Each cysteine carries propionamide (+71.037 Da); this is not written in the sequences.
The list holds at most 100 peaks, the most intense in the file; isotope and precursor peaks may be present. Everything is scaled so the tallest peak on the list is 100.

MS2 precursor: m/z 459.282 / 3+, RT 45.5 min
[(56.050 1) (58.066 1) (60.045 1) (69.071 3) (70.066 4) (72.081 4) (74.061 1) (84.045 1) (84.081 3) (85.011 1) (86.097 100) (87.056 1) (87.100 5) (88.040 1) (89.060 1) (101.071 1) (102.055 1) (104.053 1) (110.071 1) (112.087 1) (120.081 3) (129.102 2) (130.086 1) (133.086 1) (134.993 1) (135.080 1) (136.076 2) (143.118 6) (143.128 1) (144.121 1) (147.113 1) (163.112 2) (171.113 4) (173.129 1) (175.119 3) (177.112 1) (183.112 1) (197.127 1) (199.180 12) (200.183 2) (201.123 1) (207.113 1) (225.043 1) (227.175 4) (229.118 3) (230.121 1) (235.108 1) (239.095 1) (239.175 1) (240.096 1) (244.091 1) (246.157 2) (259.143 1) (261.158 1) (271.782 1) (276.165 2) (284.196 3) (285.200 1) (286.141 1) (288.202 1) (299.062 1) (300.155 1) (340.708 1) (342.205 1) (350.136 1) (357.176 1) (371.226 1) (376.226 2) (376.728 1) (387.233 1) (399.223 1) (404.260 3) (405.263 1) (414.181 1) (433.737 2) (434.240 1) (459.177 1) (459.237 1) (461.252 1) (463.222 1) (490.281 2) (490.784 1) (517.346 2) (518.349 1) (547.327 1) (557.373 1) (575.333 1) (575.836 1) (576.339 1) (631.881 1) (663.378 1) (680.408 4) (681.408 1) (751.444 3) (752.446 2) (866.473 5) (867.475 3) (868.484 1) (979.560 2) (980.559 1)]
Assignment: ILGLLDAYLKTR
Chance of being right: 99%
Matched intensity: 82%; Bond coverage: 11 of 11; Protein: Elongation factor 1-gamma (EEF1G, P26641); Position in protein: 138-149; Species: Homo sapiens
Fragment matches: 175.119 [y1] | 276.165 [y2] | 404.260 [y3] | 517.346 [y4] | 680.408 [y5] | 340.708 [y5++] | 751.444 [y6] | 376.226 [y6++] | 866.473 [y7] | 433.737 [y7++] | 979.560 [y8] | 490.281 [y8++] | 575.333 [y10++] | 631.881 [y11++] | 227.175 [b2] | 284.196 [b3] | 259.143 [y2-NH3] | 387.233 [y3-NH3] | 663.378 [y5-NH3] | 199.180 [a2] | 143.118 [internal LG-CO] | 171.113 [internal LG] | 201.123 [internal LD-CO] | 207.113 [internal AY-CO] | 229.118 [internal LD] | 235.108 [internal AY] | 300.155 [internal LDA] | 342.205 [internal LLD] | 350.136 [internal DAY] | 399.223 [internal GLLD] | 463.222 [internal LDAY] | 74.061 [imm T] | 84.081 [imm K-NH3] | 86.097 [imm L/I] | 88.040 [imm D] | 112.087 [imm R-NH3] | 136.076 [imm Y] | 87.100 [imm L/I isotope] | 144.121 [internal LG-CO isotope] | 200.183 [a2 isotope] | 230.121 [internal LD isotope] | 285.200 [b3 isotope] | 376.728 [y6++ isotope] | 405.263 [y3 isotope] | 434.240 [y7++ isotope] | 490.784 [y8++ isotope] | 518.349 [y4 isotope] | 575.836 [y10++ isotope] | 576.339 [y10++ 2nd isotope] | 681.408 [y5 isotope] | 752.446 [y6 isotope] | 867.475 [y7 isotope] | 868.484 [y7 2nd isotope] | 980.559 [y8 isotope]

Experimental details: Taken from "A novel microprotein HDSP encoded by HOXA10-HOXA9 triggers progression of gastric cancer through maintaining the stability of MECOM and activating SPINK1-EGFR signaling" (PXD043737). This one is from Homo sapiens. The peptides result from digestion with trypsin. The fragmentation method was HCD, and the measurements were made on Q Exactive HF.